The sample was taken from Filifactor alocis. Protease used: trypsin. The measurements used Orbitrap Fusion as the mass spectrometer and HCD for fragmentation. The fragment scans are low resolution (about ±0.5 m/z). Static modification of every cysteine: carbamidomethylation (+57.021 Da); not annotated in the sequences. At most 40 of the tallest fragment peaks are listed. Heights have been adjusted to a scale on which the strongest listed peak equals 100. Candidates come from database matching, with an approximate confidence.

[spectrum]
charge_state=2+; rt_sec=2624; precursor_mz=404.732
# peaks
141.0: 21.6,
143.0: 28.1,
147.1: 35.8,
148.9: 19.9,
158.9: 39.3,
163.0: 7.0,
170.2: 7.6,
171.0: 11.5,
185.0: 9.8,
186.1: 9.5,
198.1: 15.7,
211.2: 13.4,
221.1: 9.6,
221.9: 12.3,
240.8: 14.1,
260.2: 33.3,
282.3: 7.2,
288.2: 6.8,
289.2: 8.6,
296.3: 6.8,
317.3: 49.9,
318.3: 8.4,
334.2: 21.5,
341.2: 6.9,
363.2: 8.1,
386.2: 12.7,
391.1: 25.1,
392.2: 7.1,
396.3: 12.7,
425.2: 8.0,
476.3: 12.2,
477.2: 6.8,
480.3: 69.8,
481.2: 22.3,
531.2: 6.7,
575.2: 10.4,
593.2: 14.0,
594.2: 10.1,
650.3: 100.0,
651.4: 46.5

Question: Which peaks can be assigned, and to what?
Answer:
y6	650.3
y4	480.3
y3	317.3
y6 iso1	651.4
b2	158.9
y1	147.1
y2	260.2
y4 iso1	481.2
b2-H2O	141.0
b3-H2O	198.1
y4^2+	240.8
y5	593.2
b6-H2O	531.2

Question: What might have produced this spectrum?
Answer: GTGLYGLK (0.99)

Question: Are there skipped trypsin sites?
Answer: No.

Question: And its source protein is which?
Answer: tRNA(Ile)-lysidine synthase (tilS, D6GSH2), residues 145 to 152.

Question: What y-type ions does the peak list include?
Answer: y1, y2, y3, y4, y5 and y6.

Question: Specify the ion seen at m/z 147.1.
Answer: m/z 147.1: y1, the last residue (K), charge 1+.